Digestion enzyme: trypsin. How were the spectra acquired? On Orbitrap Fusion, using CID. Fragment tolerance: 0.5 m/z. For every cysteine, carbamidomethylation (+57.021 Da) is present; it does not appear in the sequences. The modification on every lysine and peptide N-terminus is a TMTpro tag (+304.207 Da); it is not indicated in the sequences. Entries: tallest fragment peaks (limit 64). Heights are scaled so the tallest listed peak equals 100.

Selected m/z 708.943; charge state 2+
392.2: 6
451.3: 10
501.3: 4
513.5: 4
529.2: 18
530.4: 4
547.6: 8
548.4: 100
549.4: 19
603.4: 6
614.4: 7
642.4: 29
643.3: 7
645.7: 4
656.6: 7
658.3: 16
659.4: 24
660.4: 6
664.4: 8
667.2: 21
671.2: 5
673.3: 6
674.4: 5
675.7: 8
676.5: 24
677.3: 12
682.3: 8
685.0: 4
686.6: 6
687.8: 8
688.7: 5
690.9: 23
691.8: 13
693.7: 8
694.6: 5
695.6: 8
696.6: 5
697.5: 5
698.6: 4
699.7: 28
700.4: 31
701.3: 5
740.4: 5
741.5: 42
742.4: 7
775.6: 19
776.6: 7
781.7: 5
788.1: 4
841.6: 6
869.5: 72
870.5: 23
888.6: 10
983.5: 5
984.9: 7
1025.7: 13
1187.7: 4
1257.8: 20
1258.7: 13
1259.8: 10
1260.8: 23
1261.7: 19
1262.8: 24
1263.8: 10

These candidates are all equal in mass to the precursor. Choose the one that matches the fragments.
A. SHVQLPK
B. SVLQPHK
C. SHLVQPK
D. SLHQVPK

C
b and y ions matched: 8 for A, 5 for B, 12 for C and 8 for D.

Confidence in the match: secure
Assignments: 392.2 b1, 451.3 y1, 501.3 a2, 513.5 y6^2, 529.2 b2, 548.4 y2, 549.4 y2 isotope, 614.4 a3, 642.4 b3, 643.3 b3 isotope, 658.3 y3-18, 659.4 y3-17, 660.4 y3-17 isotope, 676.5 y3, 700.4 parent-18^2, 741.5 b4, 742.4 b4 isotope, 775.6 y4, 776.6 y4 isotope, 841.6 a5, 869.5 b5, 870.5 b5 isotope, 888.6 y5, 1025.7 y6